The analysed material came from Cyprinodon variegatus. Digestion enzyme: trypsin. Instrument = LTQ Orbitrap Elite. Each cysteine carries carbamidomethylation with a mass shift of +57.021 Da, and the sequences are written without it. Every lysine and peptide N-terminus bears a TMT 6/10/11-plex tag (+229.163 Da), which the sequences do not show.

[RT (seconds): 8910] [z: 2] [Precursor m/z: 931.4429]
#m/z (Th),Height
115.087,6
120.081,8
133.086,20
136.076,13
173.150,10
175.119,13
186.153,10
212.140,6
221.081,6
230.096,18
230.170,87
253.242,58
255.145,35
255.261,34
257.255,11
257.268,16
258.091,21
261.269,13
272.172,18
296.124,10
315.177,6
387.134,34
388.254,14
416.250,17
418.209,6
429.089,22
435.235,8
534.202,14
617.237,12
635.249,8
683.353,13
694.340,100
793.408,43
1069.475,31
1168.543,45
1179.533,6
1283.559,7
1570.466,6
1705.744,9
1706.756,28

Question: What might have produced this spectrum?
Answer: {"WYDVPCEFTYPR": 0.99}

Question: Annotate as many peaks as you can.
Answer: [(175.12, "y1"), (272.17, "y2"), (435.24, "y3"), (683.35, "y5"), (1069.48, "y8"), (1168.54, "y9"), (416.25, "b1"), (694.34, "b3"), (793.41, "b4"), (1179.53, "b7"), (255.15, "y2-NH3"), (418.21, "y3-NH3"), (388.25, "a1"), (230.10, "int(PC-CO)"), (258.09, "int(PC)"), (387.13, "int(PCE)"), (534.20, "int(PCEF)"), (635.25, "int(PCEFT)"), (120.08, "immonium F"), (136.08, "immonium Y"), (230.17, "intact tag")]

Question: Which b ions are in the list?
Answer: b1, b3, b4 and b7.

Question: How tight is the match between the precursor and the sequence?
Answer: The calculated m/z is 931.4427, so the error is +0.2 ppm.

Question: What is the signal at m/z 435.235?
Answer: m/z 435.235 is due to y3, that is, the last 3 residues (YPR), charge 1+.

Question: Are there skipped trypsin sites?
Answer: No missed cleavages.